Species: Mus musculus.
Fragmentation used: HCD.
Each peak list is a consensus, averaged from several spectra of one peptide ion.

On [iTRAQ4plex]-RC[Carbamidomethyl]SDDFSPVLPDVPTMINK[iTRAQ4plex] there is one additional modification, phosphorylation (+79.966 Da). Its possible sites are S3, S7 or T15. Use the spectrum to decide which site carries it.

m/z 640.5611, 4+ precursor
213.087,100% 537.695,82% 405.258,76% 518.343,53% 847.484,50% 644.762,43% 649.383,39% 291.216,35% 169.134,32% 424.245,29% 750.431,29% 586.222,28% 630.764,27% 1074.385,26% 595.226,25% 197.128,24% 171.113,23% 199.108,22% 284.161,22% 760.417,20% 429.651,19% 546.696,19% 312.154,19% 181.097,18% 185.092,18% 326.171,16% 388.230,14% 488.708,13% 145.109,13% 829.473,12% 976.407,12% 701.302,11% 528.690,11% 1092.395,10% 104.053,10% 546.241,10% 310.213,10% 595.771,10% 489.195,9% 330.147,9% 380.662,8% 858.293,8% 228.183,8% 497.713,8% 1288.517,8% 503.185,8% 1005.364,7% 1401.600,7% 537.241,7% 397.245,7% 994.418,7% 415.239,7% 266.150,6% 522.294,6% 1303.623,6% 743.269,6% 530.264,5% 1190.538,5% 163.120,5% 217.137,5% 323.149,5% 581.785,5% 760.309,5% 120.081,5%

There is a fit between b5++ at 429.651, b6++ at 503.185 and b5+ at 858.293 and S3, and none between b5++ at 429.651, b6++ at 503.185 and b5+ at 858.293 and S7. Ion(s) y6++ at 424.245, b9++ at 644.762 and y6+ at 847.484: match for S3, no match for T15. [iTRAQ4plex]-RC[Carbamidomethyl]S[Phospho]DDFSPVLPDVPTMINK[iTRAQ4plex], with S3 as the site.

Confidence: 0.99
What each peak is: y1+ = 291.216; y2+ = 405.258; y3+ = 518.343; y4+ = 649.383; y5+ = 750.431; y6+ = 847.484; y6++ = 424.245; b4+ = 743.269; b5+ = 858.293; b5++ = 429.651; b6+ = 1005.364; b6++ = 503.185; b7+ = 1092.395; b7++ = 546.696; b8++ = 595.226; b9+ = 1288.517; b9++ = 644.762; b10+ = 1401.600; b10++ = 701.302; y2-NH3+ = 388.230; y6-H2O+ = 829.473; y6-H2O++ = 415.239; b3-H3PO4+ = 530.264; b4-H3PO4++ = 323.149; b5-H3PO4++ = 380.662; b7-H3PO4+ = 994.418; b7-H2O+ = 1074.385; b7-H3PO4++ = 497.713; b7-H2O++ = 537.695; b8-H3PO4++ = 546.241; b8-H2O++ = 586.222; b9-H3PO4+ = 1190.538; b9-H3PO4++ = 595.771; b10-H3PO4+ = 1303.623; internal-PV-CO = 169.134; internal-PT-CO = 171.113; internal-PT-H2O = 181.097; internal-SP = 185.092; internal-PV = 197.128; internal-PT = 199.108; internal-PD = 213.087; internal-SPV-H2O = 266.150; internal-SPV = 284.161; internal-PVL = 310.213; internal-PDV = 312.154; internal-LPD = 326.171; internal-PTM = 330.147; internal-SPVL = 397.245; internal-PVLPD = 522.294; M immonium = 104.053; F immonium = 120.081; whole tag = 145.109